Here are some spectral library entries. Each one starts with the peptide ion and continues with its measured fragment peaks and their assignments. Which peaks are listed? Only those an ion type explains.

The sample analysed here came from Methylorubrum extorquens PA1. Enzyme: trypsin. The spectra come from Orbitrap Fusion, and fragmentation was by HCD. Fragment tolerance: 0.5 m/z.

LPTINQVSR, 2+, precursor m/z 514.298
175.1 7 y(1)+
183.2 12 a(2)+
211.3 9 b(2)+
262.1 7 y(2)+
294.2 6 b(3)-H2O+
312.1 10 b(3)+
400.3 10 y(7)-H2O++
458.0 100 y(8)++
489.3 4 y(4)+
603.4 31 y(5)+
604.4 8 y(5)+ isotope
650.5 9 b(6)-NH3+
651.6 3 b(6)-NH3+ isotope
716.6 27 y(6)+
717.6 4 y(6)+ isotope
817.6 33 y(7)+
818.6 5 y(7)+ isotope
914.7 8 y(8)+
Match confidence: 99%

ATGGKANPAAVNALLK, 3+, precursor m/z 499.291
145.1 40 a(2)+
260.1 24 y(2)+
558.4 28 y(5)+
600.4 97 b(7)+
601.4 39 b(7)+ isotope
657.5 100 y(6)+
662.7 18 y(14)++
713.3 18 y(15)++
728.6 82 y(7)+
729.7 34 y(7)+ isotope
Match confidence: 99%

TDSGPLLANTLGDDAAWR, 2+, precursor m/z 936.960
159.3 16 immonium W
175.1 44 y(1)+
361.2 38 b(4)+ or y(2)+
503.5 20 y(4)+
543.3 25 a(6)+
553.3 29 b(6)-H2O+
571.4 23 b(6)+
618.4 24 y(5)+
666.5 36 b(7)-H2O+
757.0 70 y(14)++
785.7 19 y(15)++
790.4 42 y(7)+
1004.8 41 y(9)+
1005.7 15 y(9)+ isotope
1118.6 52 y(10)+
1119.7 39 y(10)+ isotope
1172.6 15 y(11)-NH3+
1189.7 100 y(11)+
1190.7 41 y(11)+ isotope
1302.8 32 y(12)+
Match confidence: 99%

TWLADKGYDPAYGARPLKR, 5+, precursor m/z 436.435
136.1 27 immonium Y
158.0 10 y(1)-NH3+
175.0 23 y(1)+
260.0 30 a(2)+
288.1 28 b(2)+
399.4 34 y(7)++
401.1 7 b(3)+
472.4 12 b(4)+
481.1 100 y(8)++
565.2 14 y(10)++ or b(10)-H2O++
622.8 9 y(11)++
691.4 7 b(12)++
Match confidence: 99%